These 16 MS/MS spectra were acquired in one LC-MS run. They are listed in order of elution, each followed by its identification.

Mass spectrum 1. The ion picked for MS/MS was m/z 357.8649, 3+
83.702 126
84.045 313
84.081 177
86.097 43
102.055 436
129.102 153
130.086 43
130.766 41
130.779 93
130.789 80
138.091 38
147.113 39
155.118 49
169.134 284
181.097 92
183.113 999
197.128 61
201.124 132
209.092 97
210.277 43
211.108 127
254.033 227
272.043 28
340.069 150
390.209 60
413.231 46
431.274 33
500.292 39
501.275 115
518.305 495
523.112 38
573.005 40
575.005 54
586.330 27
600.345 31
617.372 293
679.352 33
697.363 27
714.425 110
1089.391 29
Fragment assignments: immonium E-H2O (84.05) | immonium K-NH3 (84.08) | a1 (102.06) | y1-H2O (129.10) | y1-NH3 (130.09) | y2^2+ (138.09) | y1 (147.11) | a2 (201.12) | b2-H2O (211.11) | b7-H2O^2+ (390.21) | y7-H2O^2+ (413.23) | y3 (431.27) | y4-H2O (500.29) | y4-NH3 (501.28) | y4 (518.31) | y5-NH3 (600.35) | y5 (617.37) | y6 (714.43)
Proposed peptide: EVEPVSRQK
Conf.: high, 99%
Molecular formula: C45H78N14O16; Stretches of unproven order: E1-E3

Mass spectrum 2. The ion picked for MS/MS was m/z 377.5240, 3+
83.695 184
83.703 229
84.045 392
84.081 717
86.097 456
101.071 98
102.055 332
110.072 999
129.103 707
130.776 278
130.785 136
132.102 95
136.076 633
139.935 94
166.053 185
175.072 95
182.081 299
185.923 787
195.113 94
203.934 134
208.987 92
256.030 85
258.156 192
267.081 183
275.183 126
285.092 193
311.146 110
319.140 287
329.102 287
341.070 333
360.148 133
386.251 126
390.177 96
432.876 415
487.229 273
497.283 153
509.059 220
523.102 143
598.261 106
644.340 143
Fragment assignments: immonium E-H2O (84.05) | immonium K-NH3 (84.08) | immonium E (102.06) | immonium H (110.07) | immonium Y (136.08) | y1 (182.08) | b2 (258.16) | y2 (319.14) | b3 (386.25) | y3 (390.18) | y4 (487.23) | b4-H2O (497.28) | y5-H2O (598.26) | b5 (644.34)
Proposed peptide: RTKEEPAHY
Conf.: high, 99%
Molecular formula: C49H75N15O16; Stretches of unproven order: R1-T2

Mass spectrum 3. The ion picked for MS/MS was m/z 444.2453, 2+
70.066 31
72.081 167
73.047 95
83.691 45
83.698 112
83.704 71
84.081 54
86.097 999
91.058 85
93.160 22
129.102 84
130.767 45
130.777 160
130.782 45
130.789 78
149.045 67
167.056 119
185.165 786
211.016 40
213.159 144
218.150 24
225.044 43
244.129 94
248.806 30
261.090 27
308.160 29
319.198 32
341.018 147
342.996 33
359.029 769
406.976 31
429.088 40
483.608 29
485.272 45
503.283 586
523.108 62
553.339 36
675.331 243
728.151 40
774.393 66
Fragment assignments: immonium P (70.07) | immonium V (72.08) | immonium K-NH3 (84.08) | immonium L/I (86.10) | y1-H2O (129.10) | a2 (185.17) | b2 (213.16) | y2 (218.15) | y3 (319.20) | y5-H2O (485.27) | y5 (503.28) | y7 (675.33) | y8 (774.39)
Proposed peptide: IVGDPSTAK
Conf.: high, 99%
Molecular formula: C38H66N10O14; Stretches of unproven order: G3-D4, P5-S6, A8-K9

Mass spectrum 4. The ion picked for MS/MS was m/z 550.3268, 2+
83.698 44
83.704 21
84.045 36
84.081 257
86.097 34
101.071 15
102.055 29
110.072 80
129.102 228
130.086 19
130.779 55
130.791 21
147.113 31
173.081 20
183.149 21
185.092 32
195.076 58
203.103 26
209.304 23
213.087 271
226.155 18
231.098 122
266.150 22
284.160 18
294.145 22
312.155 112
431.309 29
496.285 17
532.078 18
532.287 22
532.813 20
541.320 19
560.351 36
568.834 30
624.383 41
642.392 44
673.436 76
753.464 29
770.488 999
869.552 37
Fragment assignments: immonium E-H2O (84.05) | immonium K-NH3 (84.08) | immonium L/I (86.10) | a1 (102.06) | y1-H2O (129.10) | y1-NH3 (130.09) | y1 (147.11) | a2 (203.10) | b2-H2O (213.09) | b2 (231.10) | b3-H2O (312.16) | y3 (431.31) | internal-PLER (496.29) | precursor-H2O^2+ (541.32) | y4 (560.35) | internal-PLERK (624.38) | y5 (673.44) | y6-NH3 (753.46) | y6 (770.49) | y7 (869.55)
Proposed peptide: ETVPLERKK
Conf.: high, 99%
Molecular formula: C48H86N14O15; Stretches of unproven order: E1-T2, R7-K8

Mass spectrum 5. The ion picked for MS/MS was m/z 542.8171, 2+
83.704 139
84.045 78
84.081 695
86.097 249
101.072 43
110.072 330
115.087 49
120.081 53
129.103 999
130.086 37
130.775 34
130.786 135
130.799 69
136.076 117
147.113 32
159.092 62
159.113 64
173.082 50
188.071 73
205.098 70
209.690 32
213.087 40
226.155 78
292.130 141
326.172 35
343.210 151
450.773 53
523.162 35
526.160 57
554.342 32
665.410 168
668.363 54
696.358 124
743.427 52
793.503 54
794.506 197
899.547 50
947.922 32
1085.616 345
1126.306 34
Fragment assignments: immonium K-NH3 (84.08) | immonium W (159.09) | a2 (159.11) | y1 (205.10) | y2 (292.13) | b3 (343.21) | b6 (665.41) | b7 (793.50)
Proposed peptide: SVRPPKKSW
Conf.: fairly high, 90%
Molecular formula: C50H81N15O12; Stretches of unproven order: S1-R3, P4-K6

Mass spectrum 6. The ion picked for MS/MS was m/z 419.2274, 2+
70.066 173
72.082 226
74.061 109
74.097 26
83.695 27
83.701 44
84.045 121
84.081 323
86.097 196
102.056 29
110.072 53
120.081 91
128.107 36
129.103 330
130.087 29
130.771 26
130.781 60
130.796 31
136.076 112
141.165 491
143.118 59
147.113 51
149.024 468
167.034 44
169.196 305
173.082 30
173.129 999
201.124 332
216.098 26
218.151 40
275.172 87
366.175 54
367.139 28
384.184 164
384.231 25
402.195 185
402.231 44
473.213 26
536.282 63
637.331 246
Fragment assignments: immonium V (72.08) | a1 (74.06) | immonium K-NH3 (84.08) | immonium F (120.08) | y1-H2O (129.10) | y1-NH3 (130.09) | y1 (147.11) | a2 (173.13) | b2 (201.12) | internal-TGG (216.10) | y2 (218.15) | y3 (275.17) | y6 (536.28) | y7 (637.33)
Proposed peptide: TVTGGFGAK
Conf.: high, 99%
Molecular formula: C37H60N10O12; Stretches of unproven order: T1-V2, G4-F6

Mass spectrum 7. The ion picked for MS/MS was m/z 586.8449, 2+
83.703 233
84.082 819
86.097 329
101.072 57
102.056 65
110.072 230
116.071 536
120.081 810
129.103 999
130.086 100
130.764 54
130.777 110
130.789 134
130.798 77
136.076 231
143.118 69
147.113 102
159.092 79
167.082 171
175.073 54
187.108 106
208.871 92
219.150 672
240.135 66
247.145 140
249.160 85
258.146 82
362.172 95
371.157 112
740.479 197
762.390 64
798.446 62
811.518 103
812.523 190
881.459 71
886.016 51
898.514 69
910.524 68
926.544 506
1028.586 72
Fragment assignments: immonium K-NH3 (84.08) | immonium L/I (86.10) | immonium Q (101.07) | immonium F (120.08) | y1-H2O (129.10) | y1-NH3 (130.09) | y1 (147.11) | a2 (219.15) | b2 (247.15) | y2-NH3 (258.15) | b3 (362.17) | y6 (740.48) | y7 (811.52) | b8 (898.51) | y8 (926.54)
Proposed peptide: FVDAPRLVQK
Conf.: high, 99%
Molecular formula: C54H89N15O14; Stretches of unproven order: F1-V2, P5-V8

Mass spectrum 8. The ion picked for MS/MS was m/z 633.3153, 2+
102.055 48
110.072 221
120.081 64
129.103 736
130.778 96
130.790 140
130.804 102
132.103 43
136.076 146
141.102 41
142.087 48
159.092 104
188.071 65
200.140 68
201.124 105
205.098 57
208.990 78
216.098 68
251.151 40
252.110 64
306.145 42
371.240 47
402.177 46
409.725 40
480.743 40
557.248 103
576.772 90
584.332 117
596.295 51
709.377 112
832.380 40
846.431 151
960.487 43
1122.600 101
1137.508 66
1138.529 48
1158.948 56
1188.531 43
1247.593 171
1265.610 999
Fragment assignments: immonium H (110.07) | immonium W (159.09) | y1 (205.10) | y2 (306.15) | y3-H2O (402.18) | b8^2+ (480.74) | y4 (557.25) | b5 (596.30) | b6 (709.38) | b7 (846.43) | b8 (960.49) | y9 (1137.51) | precursor (1265.61)
Proposed peptide: KGWSHIHNTW
Conf.: high, 99%
Molecular formula: C59H80N18O14; Stretches of unproven order: G2-H5

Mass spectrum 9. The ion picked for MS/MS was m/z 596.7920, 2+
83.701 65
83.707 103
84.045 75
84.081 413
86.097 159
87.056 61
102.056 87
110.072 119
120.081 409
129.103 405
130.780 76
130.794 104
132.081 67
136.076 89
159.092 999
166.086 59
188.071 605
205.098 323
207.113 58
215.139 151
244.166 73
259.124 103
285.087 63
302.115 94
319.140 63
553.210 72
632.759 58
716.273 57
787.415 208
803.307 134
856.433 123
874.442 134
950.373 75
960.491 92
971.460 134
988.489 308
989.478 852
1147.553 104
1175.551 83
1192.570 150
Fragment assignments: immonium E-H2O (84.05) | immonium K-NH3 (84.08) | immonium L/I (86.10) | immonium N (87.06) | immonium E (102.06) | immonium W (159.09) | y1 (205.10) | y2-NH3 (302.12) | y2 (319.14) | b6 (787.42) | b7-H2O (856.43) | b7 (874.44) | a8 (960.49) | b8-NH3 (971.46) | b8 (988.49)
Proposed peptide: KLREMESNW
Conf.: fairly high, 90%
Molecular formula: C51H81N15O16S; Stretches of unproven order: K1-E6

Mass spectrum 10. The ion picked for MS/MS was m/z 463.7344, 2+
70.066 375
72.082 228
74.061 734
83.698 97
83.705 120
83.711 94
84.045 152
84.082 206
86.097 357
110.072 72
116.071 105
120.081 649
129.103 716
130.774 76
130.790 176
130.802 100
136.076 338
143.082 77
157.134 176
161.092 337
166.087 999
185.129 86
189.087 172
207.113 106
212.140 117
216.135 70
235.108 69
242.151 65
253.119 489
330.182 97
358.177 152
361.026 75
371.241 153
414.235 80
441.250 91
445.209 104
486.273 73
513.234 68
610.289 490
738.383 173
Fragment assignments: immonium P (70.07) | a1 (74.06) | immonium K-NH3 (84.08) | immonium F (120.08) | immonium Y (136.08) | a2 (161.09) | y1 (166.09) | b2 (189.09) | internal-SK (216.14) | y2-H2O (235.11) | y2 (253.12) | internal-PPY (358.18) | b4 (414.24) | internal-PPYS (445.21) | internal-KPPY (486.27) | y4 (513.23) | y5 (610.29) | y6 (738.38)
Proposed peptide: TSKPPYSF
Conf.: high, 99%
Molecular formula: C44H63N9O13; Stretches of unproven order: T1-S2, P5-Y6

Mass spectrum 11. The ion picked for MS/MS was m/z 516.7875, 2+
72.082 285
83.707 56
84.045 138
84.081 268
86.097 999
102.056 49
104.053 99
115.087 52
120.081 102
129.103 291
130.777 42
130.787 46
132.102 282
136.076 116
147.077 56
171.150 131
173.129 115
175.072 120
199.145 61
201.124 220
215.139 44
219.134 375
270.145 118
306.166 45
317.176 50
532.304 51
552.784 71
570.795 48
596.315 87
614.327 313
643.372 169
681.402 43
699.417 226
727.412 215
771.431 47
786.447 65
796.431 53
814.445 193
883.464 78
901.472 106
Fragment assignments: immonium E-H2O (84.05) | immonium L/I (86.10) | a1 (102.06) | y1 (132.10) | internal-SS-CO (147.08) | internal-SS (175.07) | y2-H2O (201.12) | a2 (215.14) | y2 (219.13) | y3 (306.17) | b5-H2O (596.32) | b5 (614.33) | a6 (699.42) | b6 (727.41) | a7 (786.45) | b7-H2O (796.43) | b7 (814.45) | b8-H2O (883.46) | b8 (901.47)
Proposed peptide: ELRSQISSL
Conf.: high, 99%
Molecular formula: C43H77N13O16; Stretches of unproven order: E1-Q5

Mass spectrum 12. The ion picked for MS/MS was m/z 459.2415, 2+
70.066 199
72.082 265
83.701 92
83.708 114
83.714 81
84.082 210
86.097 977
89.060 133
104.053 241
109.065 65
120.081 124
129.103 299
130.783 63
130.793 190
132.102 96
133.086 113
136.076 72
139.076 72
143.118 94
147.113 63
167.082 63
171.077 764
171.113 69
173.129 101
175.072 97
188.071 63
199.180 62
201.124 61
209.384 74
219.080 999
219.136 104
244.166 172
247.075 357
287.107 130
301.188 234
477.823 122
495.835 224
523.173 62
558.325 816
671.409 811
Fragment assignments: immonium P (70.07) | immonium K-NH3 (84.08) | immonium L/I (86.10) | immonium M (104.05) | y1-H2O (129.10) | internal-LG-CO (143.12) | y1 (147.11) | internal-LG (171.11) | internal-SL-CO (173.13) | internal-SL (201.12) | a2 (219.08) | y2 (244.17) | b2 (247.08) | y3 (301.19) | y6 (558.33) | y7 (671.41)
Proposed peptide: DMLGSLGPK
Conf.: high, 99%
Molecular formula: C39H68N10O13S; Stretches of unproven order: D1-M2, G4-L6

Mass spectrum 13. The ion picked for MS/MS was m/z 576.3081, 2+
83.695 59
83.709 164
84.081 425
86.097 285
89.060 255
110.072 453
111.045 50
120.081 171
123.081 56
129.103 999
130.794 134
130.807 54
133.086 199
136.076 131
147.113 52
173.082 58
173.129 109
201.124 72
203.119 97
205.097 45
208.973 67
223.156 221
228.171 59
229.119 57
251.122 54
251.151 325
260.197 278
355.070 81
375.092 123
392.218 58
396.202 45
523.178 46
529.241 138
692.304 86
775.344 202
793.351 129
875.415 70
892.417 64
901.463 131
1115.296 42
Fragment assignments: immonium K-NH3 (84.08) | immonium L/I (86.10) | immonium H (110.07) | immonium Y (136.08) | internal-TV-CO (173.13) | internal-TV (201.12) | a2 (223.16) | internal-VK (228.17) | b2 (251.15) | y2 (260.20) | b3-H2O (396.20) | b4 (529.24) | b5 (692.30) | b6-H2O (775.34) | b6 (793.35) | b7 (892.42) | y7 (901.46)
Proposed peptide: HLYDYTVKL
Conf.: high, 99%
Molecular formula: C55H82N12O15; Stretches of unproven order: H1-L2, Y3-D4, K8-L9

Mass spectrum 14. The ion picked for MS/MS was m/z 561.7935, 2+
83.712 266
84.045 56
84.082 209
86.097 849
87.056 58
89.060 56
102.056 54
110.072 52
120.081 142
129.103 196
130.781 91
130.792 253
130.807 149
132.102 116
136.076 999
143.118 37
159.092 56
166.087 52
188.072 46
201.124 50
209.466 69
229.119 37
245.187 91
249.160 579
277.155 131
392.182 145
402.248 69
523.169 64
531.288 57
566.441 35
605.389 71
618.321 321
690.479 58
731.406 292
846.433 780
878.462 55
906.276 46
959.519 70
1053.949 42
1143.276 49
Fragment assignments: immonium E-H2O (84.05) | immonium L/I (86.10) | immonium N (87.06) | immonium E (102.06) | y1 (132.10) | immonium Y (136.08) | internal-LS (201.12) | internal-LD (229.12) | a2 (249.16) | b2 (277.16) | b3 (392.18) | y3 (402.25) | y4 (531.29) | y5 (618.32) | y6 (731.41) | y7 (846.43) | y8 (959.52)
Proposed peptide: YLDLSENRL
Conf.: high, 99%
Molecular formula: C49H79N13O17; Stretches of unproven order: N7-R8

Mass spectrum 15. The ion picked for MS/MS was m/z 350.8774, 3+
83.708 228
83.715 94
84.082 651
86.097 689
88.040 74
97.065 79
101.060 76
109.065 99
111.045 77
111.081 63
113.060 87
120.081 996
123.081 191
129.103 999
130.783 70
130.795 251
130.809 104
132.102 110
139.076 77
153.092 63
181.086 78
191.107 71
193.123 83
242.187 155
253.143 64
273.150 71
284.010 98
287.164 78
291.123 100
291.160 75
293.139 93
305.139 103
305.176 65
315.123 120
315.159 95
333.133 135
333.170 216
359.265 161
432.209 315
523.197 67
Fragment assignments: immonium K-NH3 (84.08) | immonium L/I (86.10) | immonium D (88.04) | immonium F (120.08) | y1 (132.10) | y3 (359.27) | b4 (432.21)
Proposed peptide: KTSDFLKVL
Conf.: fairly high, 90%
Molecular formula: C49H83N11O14; Stretches of unproven order: K1-D4, F5-L6, K7-V8

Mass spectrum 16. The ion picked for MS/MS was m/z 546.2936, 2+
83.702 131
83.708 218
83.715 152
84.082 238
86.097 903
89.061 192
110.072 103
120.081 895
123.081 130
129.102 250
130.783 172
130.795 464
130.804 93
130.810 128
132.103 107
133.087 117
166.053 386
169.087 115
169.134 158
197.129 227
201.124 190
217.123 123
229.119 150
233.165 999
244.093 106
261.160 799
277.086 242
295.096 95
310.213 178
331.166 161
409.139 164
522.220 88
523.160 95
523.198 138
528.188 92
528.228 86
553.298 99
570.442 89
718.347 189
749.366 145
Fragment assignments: immonium L/I (86.10) | immonium F (120.08) | y1 (166.05) | internal-PV-CO (169.13) | internal-PV (197.13) | a2 (233.17) | internal-NE (244.09) | b2 (261.16) | y2-H2O (277.09) | y2 (295.10) | internal-LPV (310.21) | y3 (409.14) | y4 (522.22) | internal-PVINE (553.30) | y6 (718.35)
Proposed peptide: FLLPVINEM[+15.9949]
Conf.: high, 99%
Molecular formula: C51H82N10O14S; Stretches of unproven order: F1-L2, P4-V5

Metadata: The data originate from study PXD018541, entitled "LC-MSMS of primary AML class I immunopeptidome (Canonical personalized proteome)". This sample is of Homo sapiens origin. Peptides analyzed as is, no protease digest. MS/MS acquired on Q Exactive HF.